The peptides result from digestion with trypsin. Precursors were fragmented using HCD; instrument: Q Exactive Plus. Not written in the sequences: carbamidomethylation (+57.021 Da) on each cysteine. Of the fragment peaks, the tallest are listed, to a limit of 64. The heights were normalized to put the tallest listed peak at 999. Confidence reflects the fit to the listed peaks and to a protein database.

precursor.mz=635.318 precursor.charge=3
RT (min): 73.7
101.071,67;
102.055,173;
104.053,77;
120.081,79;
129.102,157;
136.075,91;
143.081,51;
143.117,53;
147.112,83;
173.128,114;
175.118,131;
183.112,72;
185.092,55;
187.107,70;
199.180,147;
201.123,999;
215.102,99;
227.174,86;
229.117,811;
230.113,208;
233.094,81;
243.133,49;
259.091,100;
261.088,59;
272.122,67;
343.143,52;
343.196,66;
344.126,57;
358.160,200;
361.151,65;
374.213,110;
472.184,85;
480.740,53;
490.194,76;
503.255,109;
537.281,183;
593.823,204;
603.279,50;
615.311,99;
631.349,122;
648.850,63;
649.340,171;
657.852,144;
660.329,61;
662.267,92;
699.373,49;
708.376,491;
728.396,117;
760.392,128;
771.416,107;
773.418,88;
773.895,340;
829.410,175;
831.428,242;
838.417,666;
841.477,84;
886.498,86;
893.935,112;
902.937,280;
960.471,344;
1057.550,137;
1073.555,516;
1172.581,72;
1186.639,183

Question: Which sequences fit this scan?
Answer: VEEMTQILEAEKEAQR - very high

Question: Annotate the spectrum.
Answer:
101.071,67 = imm. Q;
102.055,173 = imm. E;
104.053,77 = imm. M;
120.081,79 = ?;
129.102,157 = ?;
136.075,91 = ?;
143.081,51 = ?;
143.117,53 = ?;
147.112,83 = ?;
173.128,114 = ?;
175.118,131 = y1;
183.112,72 = ?;
185.092,55 = ?;
187.107,70 = ?;
199.180,147 = internal IL-CO;
201.123,999 = a2;
215.102,99 = ?;
227.174,86 = internal IL;
229.117,811 = b2;
230.113,208 = internal TQ;
233.094,81 = internal MT;
243.133,49 = internal LE;
259.091,100 = internal EE;
261.088,59 = internal EM;
272.122,67 = ?;
343.143,52 = internal MTQ-H2O;
343.196,66 = internal TQI;
344.126,57 = ?;
358.160,200 = b3;
361.151,65 = internal MTQ;
374.213,110 = y3;
472.184,85 = ?;
480.740,53 = y8(2+);
490.194,76 = internal EMTQ;
503.255,109 = y4;
537.281,183 = y9(2+);
593.823,204 = y10(2+);
603.279,50 = ?;
615.311,99 = ?;
631.349,122 = y5;
648.850,63 = y11-H2O(2+);
649.340,171 = y11-NH3(2+);
657.852,144 = y11(2+);
660.329,61 = ?;
662.267,92 = ?;
699.373,49 = y12-H2O(2+);
708.376,491 = y12(2+);
728.396,117 = ?;
760.392,128 = y6;
771.416,107 = ?;
773.418,88 = ?;
773.895,340 = y13(2+);
829.410,175 = y14-H2O(2+);
831.428,242 = y7;
838.417,666 = y14(2+);
841.477,84 = ?;
886.498,86 = ?;
893.935,112 = y15-H2O(2+);
902.937,280 = y15(2+);
960.471,344 = y8;
1057.550,137 = ?;
1073.555,516 = y9;
1172.581,72 = ?;
1186.639,183 = y10

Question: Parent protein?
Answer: protein-disulfide reductase (Mp_3g20240, A0AAF6B2V3), residues 344 to 359; number of other genes with the same peptide: 1.

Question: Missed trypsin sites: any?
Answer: The sequence shows 1: after K12.

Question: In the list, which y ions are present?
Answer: y1, y3, y4, y5, y6, y7, y8, y9, y10, y11, y12, y13, y14 and y15.